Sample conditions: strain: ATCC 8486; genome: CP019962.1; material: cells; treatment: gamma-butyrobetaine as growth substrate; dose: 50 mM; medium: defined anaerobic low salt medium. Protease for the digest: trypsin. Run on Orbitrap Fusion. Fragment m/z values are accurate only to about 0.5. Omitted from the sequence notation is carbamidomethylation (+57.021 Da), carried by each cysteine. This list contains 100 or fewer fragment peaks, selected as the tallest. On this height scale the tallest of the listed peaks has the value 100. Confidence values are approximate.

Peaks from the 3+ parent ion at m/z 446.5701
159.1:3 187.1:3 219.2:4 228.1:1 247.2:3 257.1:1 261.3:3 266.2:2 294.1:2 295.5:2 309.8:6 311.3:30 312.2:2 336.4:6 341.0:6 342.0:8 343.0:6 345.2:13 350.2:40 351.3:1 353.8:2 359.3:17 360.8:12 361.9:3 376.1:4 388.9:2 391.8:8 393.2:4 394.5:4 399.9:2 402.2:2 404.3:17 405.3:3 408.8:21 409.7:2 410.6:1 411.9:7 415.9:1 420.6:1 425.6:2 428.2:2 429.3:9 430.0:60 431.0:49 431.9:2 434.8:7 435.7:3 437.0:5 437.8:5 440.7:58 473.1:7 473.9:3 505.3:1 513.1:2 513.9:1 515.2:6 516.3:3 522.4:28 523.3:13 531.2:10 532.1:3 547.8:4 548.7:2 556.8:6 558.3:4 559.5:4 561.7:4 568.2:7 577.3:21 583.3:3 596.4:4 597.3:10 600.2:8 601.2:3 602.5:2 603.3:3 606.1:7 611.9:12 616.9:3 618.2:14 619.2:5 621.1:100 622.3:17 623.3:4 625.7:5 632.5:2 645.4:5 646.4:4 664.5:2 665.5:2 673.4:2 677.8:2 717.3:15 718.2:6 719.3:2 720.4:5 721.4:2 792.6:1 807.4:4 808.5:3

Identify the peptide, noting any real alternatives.
1. KGESESVVEVFK (99%)

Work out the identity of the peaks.
311.3 [y5 2+]; 350.2 [b7-H2O 2+]; 359.3 [b7 2+]; 360.8 [y6 2+]; 393.2 [y3]; 404.3 [y7 2+]; 408.8 [b8 2+]; 440.7 [prec-H2O 3+]; 522.4 [y4]; 531.2 [b5]; 532.1 [b5 iso1]; 600.2 [b6-H2O]; 603.3 [y5-H2O]; 618.2 [b6]; 619.2 [b6 iso1]; 717.3 [b7]; 718.2 [b7 iso1]; 720.4 [y6]; 721.4 [y6 iso1]; 807.4 [y7]; 808.5 [y7 iso1]

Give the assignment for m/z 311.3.
m/z 311.3 is y5 2+: the last 5 residues (VEVFK), charge 2+.

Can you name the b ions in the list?
b5, b6, b7 and b8.

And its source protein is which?
GMP synthase (glutamine-hydrolyzing) (B2M23_05110, A0AAC9QSR4), residues 180 to 191 (not unique: other genes encoding it, 1).

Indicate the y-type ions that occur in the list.
y3, y4, y5, y6 and y7.